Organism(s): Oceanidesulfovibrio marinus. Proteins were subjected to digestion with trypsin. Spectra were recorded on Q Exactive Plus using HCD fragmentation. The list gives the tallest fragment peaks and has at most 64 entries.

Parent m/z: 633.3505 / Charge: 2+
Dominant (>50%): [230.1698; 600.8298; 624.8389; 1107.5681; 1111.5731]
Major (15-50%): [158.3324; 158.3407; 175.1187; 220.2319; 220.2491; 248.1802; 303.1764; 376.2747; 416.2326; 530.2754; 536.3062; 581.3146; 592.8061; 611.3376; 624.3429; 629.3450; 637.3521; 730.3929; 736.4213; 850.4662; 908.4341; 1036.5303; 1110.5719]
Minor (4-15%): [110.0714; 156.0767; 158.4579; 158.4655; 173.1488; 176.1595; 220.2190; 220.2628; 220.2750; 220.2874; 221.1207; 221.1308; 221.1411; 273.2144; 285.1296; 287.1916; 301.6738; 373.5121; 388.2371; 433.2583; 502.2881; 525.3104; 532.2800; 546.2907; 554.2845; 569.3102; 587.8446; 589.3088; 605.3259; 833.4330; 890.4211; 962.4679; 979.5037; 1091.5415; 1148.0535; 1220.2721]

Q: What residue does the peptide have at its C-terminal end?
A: The residue is lysine (K).

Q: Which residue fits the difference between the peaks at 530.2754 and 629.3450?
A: That is a gap of 99.0696, so it matches valine (V) (residue mass 99.0684).

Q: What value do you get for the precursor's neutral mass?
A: Evaluating 2 × (m/z − 1.00728) gives 1264.686 Da.

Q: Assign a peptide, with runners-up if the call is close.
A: [TMT6plex]-GENVTC[Carbamidomethyl]K[TMT6plex], 0.99

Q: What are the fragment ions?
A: 376.2747 -> y1, 536.3062 -> y2, 637.3521 -> y3, 736.4213 -> y4, 850.4662 -> y5, 979.5037 -> y6, 287.1916 -> b1, 416.2326 -> b2, 530.2754 -> b3, 629.3450 -> b4, 730.3929 -> b5, 890.4211 -> b6, 833.4330 -> y5-NH3, 611.3376 -> b4-H2O, 388.2371 -> a2, 624.3429 -> parent-H2O^2, 624.8389 -> parent-NH3^2, 230.1698 -> whole tag

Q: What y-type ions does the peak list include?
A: y1, y2, y3, y4, y5 and y6.